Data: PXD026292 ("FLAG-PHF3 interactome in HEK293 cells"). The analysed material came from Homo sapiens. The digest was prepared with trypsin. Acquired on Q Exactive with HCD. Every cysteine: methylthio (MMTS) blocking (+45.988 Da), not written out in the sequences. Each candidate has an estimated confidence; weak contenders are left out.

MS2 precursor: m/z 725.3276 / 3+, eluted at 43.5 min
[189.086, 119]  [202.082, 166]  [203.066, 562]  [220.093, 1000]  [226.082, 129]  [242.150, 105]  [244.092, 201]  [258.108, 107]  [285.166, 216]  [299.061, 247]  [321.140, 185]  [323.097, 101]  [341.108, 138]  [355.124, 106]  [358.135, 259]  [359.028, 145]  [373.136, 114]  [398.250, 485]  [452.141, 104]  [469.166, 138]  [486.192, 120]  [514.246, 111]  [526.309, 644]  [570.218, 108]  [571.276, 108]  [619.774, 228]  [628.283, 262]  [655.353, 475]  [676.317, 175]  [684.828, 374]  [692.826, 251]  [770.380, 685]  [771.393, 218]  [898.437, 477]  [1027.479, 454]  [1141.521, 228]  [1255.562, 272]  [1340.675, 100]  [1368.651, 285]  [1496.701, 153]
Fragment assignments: 220.093 y2 +SN | 321.140 y3 +T | 285.166 b2 +RQ | 398.250 b3 +L | 526.309 b4 +Q | 655.353 b5 +E | 770.380 b6 +D | 898.437 b7 +Q | 1027.479 b8 +E | 514.246 b8(2+) | 1141.521 b9 +N | 1255.562 b10 +N | 628.283 b10(2+) | 1368.651 b11 +L | 684.828 b11(2+) | 1496.701 b12 +Q | 202.082 y2-H2O | 203.066 y2-NH3 | 619.774 b10-NH3(2+) | 676.317 b11-NH3(2+) | 189.086 int TS | 242.150 int QL | 244.092 int DQ | 258.108 int QE | 355.124 int QED-H2O | 358.135 int ENN | 373.136 int QED | 486.192 int QENN
Plausible peptides:
* RQLQEDQENNLQDNQTSN, probability 0.99
Modifications: none
Precursor error: -1.0 ppm
Explained intensity: 83%
Bonds covered: 13 of 17
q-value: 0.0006
Source protein: PHD finger protein 3 (PHF3, Q92576)
Protein positions: 1595-1612
Organism: Homo sapiens
Cleavage: one end was not made by the enzyme